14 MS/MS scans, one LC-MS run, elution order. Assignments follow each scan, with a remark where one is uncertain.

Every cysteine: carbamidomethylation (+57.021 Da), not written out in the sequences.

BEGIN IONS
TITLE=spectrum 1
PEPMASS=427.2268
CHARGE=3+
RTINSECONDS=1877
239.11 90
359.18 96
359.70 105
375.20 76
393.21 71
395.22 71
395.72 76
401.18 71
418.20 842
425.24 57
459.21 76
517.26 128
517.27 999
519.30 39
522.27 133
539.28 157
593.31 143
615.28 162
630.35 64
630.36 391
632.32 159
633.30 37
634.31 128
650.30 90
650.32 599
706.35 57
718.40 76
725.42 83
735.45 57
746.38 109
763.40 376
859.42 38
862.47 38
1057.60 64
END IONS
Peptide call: KYTEQIVNER [probable]
Elemental formula: C55H90N16O19; Theoretical neutral mass: 1278.6568 Da; Measured neutral mass: 1278.659 Da
Peak annotations: 418.20 [y3], 517.27 [y4], 630.35 [y5], 393.21 [b3], 650.32 [b5], 763.40 [b6], 862.47 [b7], 401.18 [y3-NH3], 375.20 [b3-H2O], 633.30 [b5-NH3], 746.38 [b6-NH3]

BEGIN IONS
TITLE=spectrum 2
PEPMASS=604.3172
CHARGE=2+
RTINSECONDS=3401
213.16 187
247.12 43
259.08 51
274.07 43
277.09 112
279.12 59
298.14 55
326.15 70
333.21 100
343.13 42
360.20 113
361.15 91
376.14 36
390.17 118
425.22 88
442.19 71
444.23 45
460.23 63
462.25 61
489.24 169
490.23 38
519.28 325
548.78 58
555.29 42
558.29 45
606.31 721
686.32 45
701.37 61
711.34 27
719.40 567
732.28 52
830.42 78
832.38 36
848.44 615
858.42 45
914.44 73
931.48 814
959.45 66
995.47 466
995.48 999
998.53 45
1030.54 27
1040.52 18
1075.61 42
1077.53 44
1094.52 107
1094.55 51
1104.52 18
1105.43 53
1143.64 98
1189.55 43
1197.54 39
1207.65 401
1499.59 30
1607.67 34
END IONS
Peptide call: LVM[+15.9949]ELSGESVK [secure]
Elemental formula: C51H90N12O19S; Theoretical neutral mass: 1206.6166 Da; Measured neutral mass: 1206.620 Da
Peak annotations: 333.21 [y3], 462.25 [y4], 519.28 [y5], 606.31 [y6], 719.40 [y7], 848.44 [y8], 995.47 [y9], 1094.55 [y10], 213.16 [b2], 360.20 [b3], 489.24 [b4], 701.37 [y7-H2O], 830.42 [y8-H2O], 931.48 [y9-CH4SO], 1077.53 [y10-NH3], 259.08 [internal-M[+15.9949]E-H2O], 277.09 [internal-M[+15.9949]E], 390.17 [internal-M[+15.9949]EL]

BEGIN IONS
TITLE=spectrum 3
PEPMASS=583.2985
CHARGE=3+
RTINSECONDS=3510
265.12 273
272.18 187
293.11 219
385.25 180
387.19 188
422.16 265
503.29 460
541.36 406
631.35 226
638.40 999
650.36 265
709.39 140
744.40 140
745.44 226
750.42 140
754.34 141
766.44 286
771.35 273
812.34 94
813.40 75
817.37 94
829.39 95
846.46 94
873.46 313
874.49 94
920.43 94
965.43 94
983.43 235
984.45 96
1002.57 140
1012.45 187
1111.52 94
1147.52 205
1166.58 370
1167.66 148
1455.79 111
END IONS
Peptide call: THTM[+15.9949]LGNPNQPGVIPR [probable]
Elemental formula: C74H122N24O23S; Theoretical neutral mass: 1746.8835 Da; Measured neutral mass: 1746.874 Da
Peak annotations: 272.18 [y2], 385.25 [y3], 541.36 [y5], 638.40 [y6], 766.44 [y7], 631.35 [y12^2], 771.35 [b7], 965.43 [b9-NH3]

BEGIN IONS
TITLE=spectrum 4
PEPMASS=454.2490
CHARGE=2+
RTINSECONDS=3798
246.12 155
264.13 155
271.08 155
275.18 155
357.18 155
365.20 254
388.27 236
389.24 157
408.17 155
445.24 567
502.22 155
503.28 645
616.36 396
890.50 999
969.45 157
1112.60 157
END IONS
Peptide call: QYLDLGAK [probable]
Elemental formula: C41H66N10O13; Theoretical neutral mass: 906.4811 Da; Measured neutral mass: 906.483 Da
Peak annotations: 275.18 [y3], 503.28 [y5], 616.36 [y6], 502.22 [b4-H2O], 264.13 [a2], 445.24 [parent-H2O^2], 357.18 [internal-DLGA]

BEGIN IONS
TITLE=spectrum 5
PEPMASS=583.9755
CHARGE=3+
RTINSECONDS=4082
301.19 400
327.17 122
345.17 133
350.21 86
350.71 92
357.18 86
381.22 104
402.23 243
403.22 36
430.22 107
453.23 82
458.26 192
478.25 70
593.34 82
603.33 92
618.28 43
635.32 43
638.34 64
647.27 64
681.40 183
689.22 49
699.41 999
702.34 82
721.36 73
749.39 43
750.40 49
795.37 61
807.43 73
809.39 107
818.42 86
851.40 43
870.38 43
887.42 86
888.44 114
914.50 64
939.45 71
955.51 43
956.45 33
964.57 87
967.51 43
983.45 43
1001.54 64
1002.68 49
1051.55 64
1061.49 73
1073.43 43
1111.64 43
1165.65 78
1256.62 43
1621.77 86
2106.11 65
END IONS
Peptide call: ISSGLYQSSQPTVTPGK [probable]
Elemental formula: C76H124N20O27; Theoretical neutral mass: 1748.8945 Da; Measured neutral mass: 1748.905 Da
Peak annotations: 301.19 [y3], 699.41 [y7], 350.21 [y7^2], 914.50 [y9], 1001.54 [y10], 345.17 [b4], 458.26 [b5], 749.39 [b7], 681.40 [y7-H2O], 327.17 [b4-H2O], 818.42 [b8-H2O]

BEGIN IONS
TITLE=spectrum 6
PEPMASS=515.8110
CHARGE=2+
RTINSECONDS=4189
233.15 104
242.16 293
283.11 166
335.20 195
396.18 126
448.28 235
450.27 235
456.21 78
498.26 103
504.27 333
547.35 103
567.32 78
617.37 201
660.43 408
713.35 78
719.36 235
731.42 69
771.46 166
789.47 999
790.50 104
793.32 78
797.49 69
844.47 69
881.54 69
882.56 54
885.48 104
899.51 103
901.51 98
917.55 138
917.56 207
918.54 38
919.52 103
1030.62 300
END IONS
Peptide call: IQELVLTSK [secure]
Elemental formula: C46H83N11O15; Theoretical neutral mass: 1029.6070 Da; Measured neutral mass: 1029.607 Da
Peak annotations: 335.20 [y3], 448.28 [y4], 547.35 [y5], 660.43 [y6], 789.47 [y7], 797.49 [b7], 771.46 [y7-H2O], 899.51 [y8-H2O], 450.27 [y8-H2O^2], 1030.62 [parent]

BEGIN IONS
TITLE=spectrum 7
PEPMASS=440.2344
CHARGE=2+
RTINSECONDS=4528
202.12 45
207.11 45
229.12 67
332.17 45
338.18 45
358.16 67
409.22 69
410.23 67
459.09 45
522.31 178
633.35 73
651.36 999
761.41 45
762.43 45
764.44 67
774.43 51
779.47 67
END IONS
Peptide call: DIELAYR [secure]
Elemental formula: C39H62N10O13; Theoretical neutral mass: 878.4498 Da; Measured neutral mass: 878.454 Da
Peak annotations: 338.18 [y2], 409.22 [y3], 522.31 [y4], 651.36 [y5], 764.44 [y6], 229.12 [b2], 358.16 [b3]

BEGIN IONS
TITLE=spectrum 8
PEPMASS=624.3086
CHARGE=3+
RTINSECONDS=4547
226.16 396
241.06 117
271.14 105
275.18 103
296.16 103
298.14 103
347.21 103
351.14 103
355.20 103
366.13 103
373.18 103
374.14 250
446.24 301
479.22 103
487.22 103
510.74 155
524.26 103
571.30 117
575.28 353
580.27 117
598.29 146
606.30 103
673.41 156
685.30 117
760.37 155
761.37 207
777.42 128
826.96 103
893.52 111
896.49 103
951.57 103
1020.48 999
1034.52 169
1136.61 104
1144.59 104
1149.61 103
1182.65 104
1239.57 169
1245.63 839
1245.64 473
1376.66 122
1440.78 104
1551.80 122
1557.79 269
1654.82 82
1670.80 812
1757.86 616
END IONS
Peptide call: LSDYFPKPYANEEAAR [probable]
Elemental formula: C85H123N21O27; Theoretical neutral mass: 1869.8897 Da; Measured neutral mass: 1869.904 Da
Peak annotations: 446.24 [y4], 575.28 [y5], 760.37 [y7], 1020.48 [y9], 510.74 [y9^2], 1245.63 [y11], 1670.80 [y14], 479.22 [b4], 298.14 [b3-H2O]

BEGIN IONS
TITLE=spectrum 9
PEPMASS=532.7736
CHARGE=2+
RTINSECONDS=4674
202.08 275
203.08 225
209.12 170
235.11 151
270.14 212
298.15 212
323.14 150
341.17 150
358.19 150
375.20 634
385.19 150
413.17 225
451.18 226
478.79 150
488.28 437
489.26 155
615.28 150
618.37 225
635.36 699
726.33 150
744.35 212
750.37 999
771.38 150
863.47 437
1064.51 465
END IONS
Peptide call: SNLDFLNNK [secure]
Elemental formula: C46H73N13O16; Theoretical neutral mass: 1063.5298 Da; Measured neutral mass: 1063.533 Da
Peak annotations: 375.20 [y3], 488.28 [y4], 635.36 [y5], 750.37 [y6], 863.47 [y7], 489.26 [y8^2], 202.08 [b2], 413.17 [b4-NH3]

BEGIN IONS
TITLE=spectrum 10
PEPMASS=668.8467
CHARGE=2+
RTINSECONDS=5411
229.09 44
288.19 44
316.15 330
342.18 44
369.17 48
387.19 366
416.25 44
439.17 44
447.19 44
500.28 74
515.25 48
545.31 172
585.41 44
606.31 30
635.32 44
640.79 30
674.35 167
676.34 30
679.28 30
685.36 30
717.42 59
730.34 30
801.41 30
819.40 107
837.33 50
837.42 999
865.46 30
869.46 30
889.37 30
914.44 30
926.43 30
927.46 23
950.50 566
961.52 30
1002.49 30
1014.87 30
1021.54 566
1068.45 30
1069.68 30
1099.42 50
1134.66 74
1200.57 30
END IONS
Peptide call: SDIAIYEEQLR [secure]
Elemental formula: C58H93N15O21; Theoretical neutral mass: 1335.6670 Da; Measured neutral mass: 1335.679 Da
Peak annotations: 545.31 [y4], 674.35 [y5], 837.42 [y6], 950.50 [y7], 1021.54 [y8], 316.15 [b3], 500.28 [b5], 819.40 [y6-H2O]

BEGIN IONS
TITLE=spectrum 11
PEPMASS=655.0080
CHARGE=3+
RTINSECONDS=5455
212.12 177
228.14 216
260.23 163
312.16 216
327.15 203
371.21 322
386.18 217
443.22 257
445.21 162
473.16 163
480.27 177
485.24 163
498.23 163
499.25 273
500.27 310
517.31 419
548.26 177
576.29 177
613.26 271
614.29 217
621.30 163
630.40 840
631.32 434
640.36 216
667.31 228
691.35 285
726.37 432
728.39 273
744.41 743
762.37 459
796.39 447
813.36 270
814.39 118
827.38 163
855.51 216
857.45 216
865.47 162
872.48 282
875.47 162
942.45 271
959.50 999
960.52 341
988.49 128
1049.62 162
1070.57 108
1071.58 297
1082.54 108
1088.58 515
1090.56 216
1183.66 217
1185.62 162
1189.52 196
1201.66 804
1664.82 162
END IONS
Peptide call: ASSSTNTILESQNIQELK [uncertain]
Measured neutral mass: 1962.002 Da
Peak annotations: 744.41 [y6], 872.48 [y7], 959.50 [y8], 480.27 [y8^2], 1201.66 [y10], 631.32 [y17^3], 762.37 [b8], 500.27 [y4-NH3], 857.45 [b9-H2O], 485.24 [internal-NIQE]

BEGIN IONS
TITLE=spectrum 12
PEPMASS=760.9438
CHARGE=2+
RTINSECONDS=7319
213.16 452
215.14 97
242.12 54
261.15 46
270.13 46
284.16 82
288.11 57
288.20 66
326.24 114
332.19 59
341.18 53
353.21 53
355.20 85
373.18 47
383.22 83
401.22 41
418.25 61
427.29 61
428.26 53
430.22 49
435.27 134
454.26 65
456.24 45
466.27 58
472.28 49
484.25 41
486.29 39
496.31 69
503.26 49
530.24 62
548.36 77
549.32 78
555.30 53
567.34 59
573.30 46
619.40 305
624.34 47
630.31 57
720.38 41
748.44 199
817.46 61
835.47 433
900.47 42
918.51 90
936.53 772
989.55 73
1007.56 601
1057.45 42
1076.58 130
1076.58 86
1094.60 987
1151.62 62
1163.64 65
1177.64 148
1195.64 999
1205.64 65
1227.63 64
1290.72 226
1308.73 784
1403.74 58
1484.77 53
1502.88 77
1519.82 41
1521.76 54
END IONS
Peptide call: VILTSATSEALFIR [secure]
Elemental formula: C69H117N17O21; Theoretical neutral mass: 1519.8610 Da; Measured neutral mass: 1519.873 Da
Peak annotations: 288.20 [y2], 435.27 [y3], 548.36 [y4], 619.40 [y5], 748.44 [y6], 835.47 [y7], 936.53 [y8], 1007.56 [y9], 1094.60 [y10], 1195.64 [y11], 1308.73 [y12], 213.16 [b2], 326.24 [b3], 427.29 [b4], 418.25 [y3-NH3], 817.46 [y7-H2O], 918.51 [y8-H2O], 989.55 [y9-H2O], 1076.58 [y10-H2O], 1177.64 [y11-H2O], 1290.72 [y12-H2O], 496.31 [b5-H2O], 567.34 [b6-H2O]

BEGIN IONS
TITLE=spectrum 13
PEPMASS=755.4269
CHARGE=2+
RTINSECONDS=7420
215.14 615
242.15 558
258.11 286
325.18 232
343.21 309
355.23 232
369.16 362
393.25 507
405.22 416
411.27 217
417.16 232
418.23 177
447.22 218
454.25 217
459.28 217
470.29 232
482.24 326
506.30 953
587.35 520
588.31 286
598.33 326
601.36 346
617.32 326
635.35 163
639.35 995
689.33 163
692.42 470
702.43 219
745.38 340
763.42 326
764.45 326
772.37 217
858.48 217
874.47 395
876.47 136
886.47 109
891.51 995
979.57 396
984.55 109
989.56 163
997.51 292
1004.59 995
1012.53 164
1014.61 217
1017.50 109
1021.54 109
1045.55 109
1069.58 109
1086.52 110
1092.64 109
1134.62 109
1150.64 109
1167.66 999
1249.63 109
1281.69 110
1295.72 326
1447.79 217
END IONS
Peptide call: TLQYLQAGEIVFK [probable]
Elemental formula: C71H112N16O20; Theoretical neutral mass: 1508.8239 Da; Measured neutral mass: 1508.839 Da
Peak annotations: 393.25 [y3], 891.51 [y8], 1004.59 [y9], 1167.66 [y10], 1295.72 [y11], 215.14 [b2], 343.21 [b3], 874.47 [y8-NH3], 1150.64 [y10-NH3], 639.35 [y11-H2O^2], 258.11 [internal-AGE]

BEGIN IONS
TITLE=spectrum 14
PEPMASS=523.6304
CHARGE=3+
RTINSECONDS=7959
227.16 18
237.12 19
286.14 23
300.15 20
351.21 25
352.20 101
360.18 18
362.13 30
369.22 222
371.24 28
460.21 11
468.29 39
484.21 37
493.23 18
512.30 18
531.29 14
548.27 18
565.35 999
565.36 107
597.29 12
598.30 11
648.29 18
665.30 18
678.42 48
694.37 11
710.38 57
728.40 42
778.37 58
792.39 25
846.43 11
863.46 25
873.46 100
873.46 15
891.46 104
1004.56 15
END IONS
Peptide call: LLDAVDTYIPVPPR [probable]
Elemental formula: C73H117N17O21; Theoretical neutral mass: 1567.8610 Da; Measured neutral mass: 1567.869 Da
Peak annotations: 369.22 [y3], 468.29 [y4], 565.35 [y5], 678.42 [y6], 728.40 [y13^2], 512.30 [b5], 891.46 [b8], 351.21 [y3-H2O], 352.20 [y3-NH3], 710.38 [b7-H2O], 286.14 [internal-DAV], 493.23 [internal-DTYI]

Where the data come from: Sample origin: Xenopus laevis. Sample details: material: chromatin immunoprecipitate from sperm nuclei replicated in egg extract; extract: formaldehyde cross-linked chromatin immunoprecipitation, in-gel tryptic digest. The protease used was trypsin. The instrument in this experiment was TripleTOF 4600.